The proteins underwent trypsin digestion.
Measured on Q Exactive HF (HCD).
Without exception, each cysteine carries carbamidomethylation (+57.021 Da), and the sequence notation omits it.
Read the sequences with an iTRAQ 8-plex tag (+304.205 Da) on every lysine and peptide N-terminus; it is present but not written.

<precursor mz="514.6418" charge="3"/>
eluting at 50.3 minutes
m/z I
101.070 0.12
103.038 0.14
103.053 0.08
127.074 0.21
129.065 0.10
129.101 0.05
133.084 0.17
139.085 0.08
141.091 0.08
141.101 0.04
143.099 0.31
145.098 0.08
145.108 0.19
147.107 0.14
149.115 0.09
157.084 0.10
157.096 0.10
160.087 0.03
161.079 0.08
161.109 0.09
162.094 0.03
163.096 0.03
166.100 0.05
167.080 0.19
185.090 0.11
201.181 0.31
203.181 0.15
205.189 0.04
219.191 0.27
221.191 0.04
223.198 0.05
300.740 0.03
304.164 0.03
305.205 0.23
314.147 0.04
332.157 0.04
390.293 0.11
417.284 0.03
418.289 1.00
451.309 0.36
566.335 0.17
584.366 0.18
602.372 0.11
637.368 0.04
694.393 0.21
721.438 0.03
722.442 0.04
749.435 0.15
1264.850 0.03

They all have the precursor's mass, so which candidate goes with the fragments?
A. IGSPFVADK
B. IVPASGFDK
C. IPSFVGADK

C, which is IPSFVGADK.

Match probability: 99%
Fragment matches:
| m/z | ion |
|---|---|
| 451.309 | y1 |
| 566.335 | y2 |
| 637.368 | y3 |
| 694.393 | y4 |
| 418.289 | b1 |
| 602.372 | b3 |
| 749.435 | b4 |
| 584.366 | b3-H2O |
| 390.293 | a1 |
| 721.438 | a4 |
| 314.147 | PSF-H2O internal |
| 332.157 | PSF internal |
| 305.205 | tag ion |